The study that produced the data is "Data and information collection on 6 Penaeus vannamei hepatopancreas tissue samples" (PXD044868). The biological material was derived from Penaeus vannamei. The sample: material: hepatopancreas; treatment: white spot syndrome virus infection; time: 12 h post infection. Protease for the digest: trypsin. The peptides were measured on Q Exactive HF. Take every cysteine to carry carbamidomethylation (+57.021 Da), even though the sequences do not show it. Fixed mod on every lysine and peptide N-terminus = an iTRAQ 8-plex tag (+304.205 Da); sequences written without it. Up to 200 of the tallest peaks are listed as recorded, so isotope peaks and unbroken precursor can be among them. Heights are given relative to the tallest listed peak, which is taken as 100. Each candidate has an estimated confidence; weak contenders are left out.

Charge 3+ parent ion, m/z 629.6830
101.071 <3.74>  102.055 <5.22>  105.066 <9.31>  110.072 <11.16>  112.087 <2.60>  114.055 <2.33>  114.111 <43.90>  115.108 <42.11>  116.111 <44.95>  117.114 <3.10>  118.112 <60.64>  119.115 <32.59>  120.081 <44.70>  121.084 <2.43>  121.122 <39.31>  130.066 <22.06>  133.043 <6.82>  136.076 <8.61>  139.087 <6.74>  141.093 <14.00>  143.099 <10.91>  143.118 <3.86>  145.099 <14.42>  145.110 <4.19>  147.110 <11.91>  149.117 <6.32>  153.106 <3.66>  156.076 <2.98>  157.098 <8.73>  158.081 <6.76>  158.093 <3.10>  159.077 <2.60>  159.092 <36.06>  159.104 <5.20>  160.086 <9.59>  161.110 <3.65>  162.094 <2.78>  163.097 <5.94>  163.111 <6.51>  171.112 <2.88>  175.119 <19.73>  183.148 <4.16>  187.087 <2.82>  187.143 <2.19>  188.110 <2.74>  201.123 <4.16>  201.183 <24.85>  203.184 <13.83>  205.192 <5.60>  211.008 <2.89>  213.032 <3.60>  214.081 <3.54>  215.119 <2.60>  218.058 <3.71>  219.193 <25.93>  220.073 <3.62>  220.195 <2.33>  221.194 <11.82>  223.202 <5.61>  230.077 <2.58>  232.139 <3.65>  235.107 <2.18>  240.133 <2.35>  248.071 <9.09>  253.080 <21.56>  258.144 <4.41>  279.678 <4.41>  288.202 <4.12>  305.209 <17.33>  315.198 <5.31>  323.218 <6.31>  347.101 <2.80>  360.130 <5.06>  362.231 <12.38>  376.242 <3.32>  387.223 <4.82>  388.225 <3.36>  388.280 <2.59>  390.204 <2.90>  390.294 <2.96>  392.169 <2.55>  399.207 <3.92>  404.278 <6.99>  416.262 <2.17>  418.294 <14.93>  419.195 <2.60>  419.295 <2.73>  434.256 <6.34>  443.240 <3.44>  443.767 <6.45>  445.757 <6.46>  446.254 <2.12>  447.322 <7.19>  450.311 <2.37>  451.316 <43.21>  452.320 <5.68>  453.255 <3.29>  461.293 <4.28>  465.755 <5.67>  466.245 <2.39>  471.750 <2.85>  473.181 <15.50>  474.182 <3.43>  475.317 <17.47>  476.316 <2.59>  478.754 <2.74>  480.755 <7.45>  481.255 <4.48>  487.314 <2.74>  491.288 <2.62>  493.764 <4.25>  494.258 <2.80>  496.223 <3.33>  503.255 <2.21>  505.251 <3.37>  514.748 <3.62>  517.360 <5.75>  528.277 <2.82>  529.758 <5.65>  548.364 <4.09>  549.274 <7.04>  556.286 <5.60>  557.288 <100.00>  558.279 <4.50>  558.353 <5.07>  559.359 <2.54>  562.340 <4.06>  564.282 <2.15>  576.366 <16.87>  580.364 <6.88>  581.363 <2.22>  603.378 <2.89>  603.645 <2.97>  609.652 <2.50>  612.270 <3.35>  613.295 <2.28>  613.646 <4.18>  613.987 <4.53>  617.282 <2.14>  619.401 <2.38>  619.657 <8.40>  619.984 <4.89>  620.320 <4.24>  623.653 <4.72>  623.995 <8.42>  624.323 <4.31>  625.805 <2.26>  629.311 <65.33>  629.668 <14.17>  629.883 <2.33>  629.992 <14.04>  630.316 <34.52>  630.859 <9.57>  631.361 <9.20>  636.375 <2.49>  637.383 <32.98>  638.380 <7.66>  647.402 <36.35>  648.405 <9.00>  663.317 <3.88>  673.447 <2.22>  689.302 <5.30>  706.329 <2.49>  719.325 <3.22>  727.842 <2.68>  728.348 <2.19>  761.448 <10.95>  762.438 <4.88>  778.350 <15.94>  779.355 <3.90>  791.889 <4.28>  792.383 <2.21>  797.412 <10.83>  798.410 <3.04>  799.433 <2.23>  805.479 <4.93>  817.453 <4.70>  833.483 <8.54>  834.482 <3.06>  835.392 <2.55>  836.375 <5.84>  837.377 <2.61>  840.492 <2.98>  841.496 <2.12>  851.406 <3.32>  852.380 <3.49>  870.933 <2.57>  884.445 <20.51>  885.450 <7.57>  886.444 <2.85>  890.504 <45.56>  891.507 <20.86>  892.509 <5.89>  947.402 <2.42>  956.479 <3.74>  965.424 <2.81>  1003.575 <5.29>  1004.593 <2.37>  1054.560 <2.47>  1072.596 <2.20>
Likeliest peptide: GITAWGISCGEK (confidence 99%)
PTMs: only the fixed ones | Formula: C69[13C]14H135N21[15N]2O24S | Calculated mass: 1886.0181 Da | Error: +4.8 ppm | Share of listed intensity explained: 38% | Bond coverage: 11 of 11 | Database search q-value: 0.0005 | Source protein: Masquerade-like protein (C7M84_000416, A0A3R7N9H7) | Protein positions: 788-799 | Residues whose order the peaks leave open: none
Matched peaks: 102.055 imm. E, 114.111 reporter, 115.108 reporter, 116.111 reporter, 117.114 reporter, 118.112 reporter, 119.115 reporter, 121.122 reporter, 133.043 imm. C(cam), 159.092 imm. W, 240.133 internal GIS-H2O, 258.144 internal GIS, 347.101 internal CGE, 362.231 b_1, 390.204 y_4-H2O++, 399.207 y_4++, 447.322 a_2, 451.316 y_1, 452.320 y_1 isotope, 475.317 b_2, 476.316 b_2 isotope, 548.364 a_3, 558.353 b_3-H2O, 559.359 b_3-H2O isotope, 576.366 b_3, 580.364 y_2, 581.363 y_2 isotope, 637.383 y_3, 638.380 y_3 isotope, 647.402 b_4, 648.405 b_4 isotope, 797.412 y_4, 798.410 y_4 isotope, 833.483 b_5, 834.482 b_5 isotope, 884.445 y_5, 885.450 y_5 isotope, 890.504 b_6, 891.507 b_6 isotope, 892.509 b_6 2nd isotope, 1003.575 b_7, 1054.560 y_7, 1072.596 b_8-H2O